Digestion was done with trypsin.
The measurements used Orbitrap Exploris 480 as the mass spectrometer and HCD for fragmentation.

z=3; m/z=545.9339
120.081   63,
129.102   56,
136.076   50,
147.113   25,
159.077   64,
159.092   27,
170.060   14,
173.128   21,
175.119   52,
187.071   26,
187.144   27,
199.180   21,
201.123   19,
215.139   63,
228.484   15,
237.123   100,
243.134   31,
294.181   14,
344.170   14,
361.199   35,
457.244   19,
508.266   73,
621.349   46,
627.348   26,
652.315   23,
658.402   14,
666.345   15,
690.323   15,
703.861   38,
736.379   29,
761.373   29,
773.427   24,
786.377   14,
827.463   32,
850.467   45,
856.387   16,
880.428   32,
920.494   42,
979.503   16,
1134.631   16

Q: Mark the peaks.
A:
ion	m/z
y1	175.119
y2	361.199
y3	508.266
y4	621.349
y5	736.379
y7	880.428
y11 2+	703.861
y12 2+	761.373
y2-NH3	344.170
Imm-F	120.081
Imm-W	159.092

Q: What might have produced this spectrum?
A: NDERLQGSDLFWR, 0.99
Looks chimeric with: DADSITLFDVQQKR, 3+, precursor 545.95. Ions: b2 187.071, y5 658.402, y6 773.427, y7 920.494, y9 1134.631